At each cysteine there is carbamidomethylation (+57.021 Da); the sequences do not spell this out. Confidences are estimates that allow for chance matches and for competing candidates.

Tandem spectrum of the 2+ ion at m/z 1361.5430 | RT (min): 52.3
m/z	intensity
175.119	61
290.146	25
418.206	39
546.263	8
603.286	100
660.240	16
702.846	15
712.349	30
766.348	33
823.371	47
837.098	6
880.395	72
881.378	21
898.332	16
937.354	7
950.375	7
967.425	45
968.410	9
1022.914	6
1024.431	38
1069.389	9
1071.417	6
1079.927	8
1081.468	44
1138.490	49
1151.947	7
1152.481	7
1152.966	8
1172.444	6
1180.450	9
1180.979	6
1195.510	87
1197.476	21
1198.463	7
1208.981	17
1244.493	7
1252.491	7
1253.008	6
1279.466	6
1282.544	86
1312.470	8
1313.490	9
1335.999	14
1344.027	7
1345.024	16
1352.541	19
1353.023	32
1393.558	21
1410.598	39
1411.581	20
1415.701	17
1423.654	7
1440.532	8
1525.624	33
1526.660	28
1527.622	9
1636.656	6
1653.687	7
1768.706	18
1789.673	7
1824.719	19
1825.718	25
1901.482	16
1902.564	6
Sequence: MSSGGGSGGGYGNQDQSGGGGSGGYGQQDR
ID confidence: firm, 99%
PTMs: none; Calculated mass: 2721.0706 Da; Precursor error: +0.3 ppm; Share of listed intensity explained: 77%; Species: Homo sapiens; Neutral mass: 2721.071 Da
What each peak is:
  175.119 y1 +R
  290.146 y2 +D
  418.206 y3 +Q
  546.263 y4 +Q
  603.286 y5 +G
  766.348 y6 +Y
  823.371 y7 +G
  880.395 y8 +G
  967.425 y9 +S
  1024.431 y10 +G
  1081.468 y11 +G
  1138.490 y12 +G
  1195.510 y13 +G
  1282.544 y14 +S
  1410.598 y15 +Q
  1525.624 y16 +D
  1653.687 y17 +Q
  1824.719 y19 +GN
  1022.914 y21++ +GY
  1079.927 y23++ +GG
  1151.947 y25++ +GS
  1208.981 y27++ +GG
  1252.491 y28++ +S
  898.332 b11
  1069.389 b13 +GN
  1197.476 b14 +Q
  1312.470 b15 +D
  1440.532 b16 +Q
  1393.558 y15-NH3
  1636.656 y17-NH3
  1071.417 y23-NH3++
  660.240 b9-H2O
  937.354 b12-H2O
  1180.450 b14-NH3
  1352.541 precursor-H2O++
  1353.023 precursor-NH3++
  1825.718 y19 M+1

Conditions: Taxon: Homo sapiens. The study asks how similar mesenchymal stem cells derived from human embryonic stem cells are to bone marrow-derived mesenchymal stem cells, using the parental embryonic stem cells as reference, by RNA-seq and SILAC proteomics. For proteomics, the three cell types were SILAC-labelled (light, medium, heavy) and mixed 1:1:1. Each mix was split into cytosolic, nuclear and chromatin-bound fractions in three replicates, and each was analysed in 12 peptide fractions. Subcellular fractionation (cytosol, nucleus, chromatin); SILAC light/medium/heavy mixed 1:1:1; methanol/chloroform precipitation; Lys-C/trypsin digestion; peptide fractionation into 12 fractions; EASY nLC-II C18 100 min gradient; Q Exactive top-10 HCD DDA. Sample details: material: cultured cells; method: SILAC triplex (light, medium, heavy), Q Exactive HCD DDA; mixed cell types: embryonic stem cells, embryonic stem cell-derived MSC, bone marrow-derived MSC; extract: nuclear protein fraction; fraction: 1. Ions fragmented via HCD.